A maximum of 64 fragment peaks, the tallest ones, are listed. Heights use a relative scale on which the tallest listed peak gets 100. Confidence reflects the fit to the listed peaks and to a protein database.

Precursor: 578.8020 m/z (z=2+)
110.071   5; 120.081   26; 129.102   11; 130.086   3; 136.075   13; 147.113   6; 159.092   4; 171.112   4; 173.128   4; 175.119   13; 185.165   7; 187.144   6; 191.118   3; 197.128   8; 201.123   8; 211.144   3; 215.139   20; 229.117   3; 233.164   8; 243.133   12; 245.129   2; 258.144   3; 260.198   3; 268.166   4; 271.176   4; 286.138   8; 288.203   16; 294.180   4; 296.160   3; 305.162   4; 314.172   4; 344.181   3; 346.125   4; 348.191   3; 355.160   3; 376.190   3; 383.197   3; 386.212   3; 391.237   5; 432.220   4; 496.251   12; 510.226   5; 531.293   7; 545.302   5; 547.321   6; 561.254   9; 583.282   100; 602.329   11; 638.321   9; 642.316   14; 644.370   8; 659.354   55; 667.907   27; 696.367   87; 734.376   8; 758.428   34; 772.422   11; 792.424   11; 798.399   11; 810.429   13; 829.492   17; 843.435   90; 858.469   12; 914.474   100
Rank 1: ELAFLSSSFR
Confidence in the match: 99%
PTMs: none
Calculated monoisotopic mass: 1155.5924 Da
Share of listed intensity explained: 53%
Cleavages seen: 6 of 9
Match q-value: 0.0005
Protein: Uncharacterized protein (PPAR00522_LOCUS1013, A0A7S0UMY4)
Measured neutral mass: 1155.589 Da
Order not fixed by the main ion series: E1-L2, S7-F9
Fragment matches: imm. F (120.081), internal LS-28 (173.128), y1 (175.119), internal LS (201.123), a2 (215.139), b2 (243.133), b3-18 (296.160), y2-17 (305.162), b3 (314.172), internal FLS (348.191), y4 (496.251), y5 (583.282), y6 (696.367), y7 (843.435), y8 (914.474)

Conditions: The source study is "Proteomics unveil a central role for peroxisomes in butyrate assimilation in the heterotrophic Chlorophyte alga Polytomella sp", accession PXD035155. This sample is of Polytomella sp. SAG 198.80 origin. Sample conditions: strain: SAG 198.80; material: cells; medium: HBP medium with butyrate (1 gC/L); time: exponential growth phase. The proteins were cleaved with trypsin. Spectra were acquired on Q Exactive HF.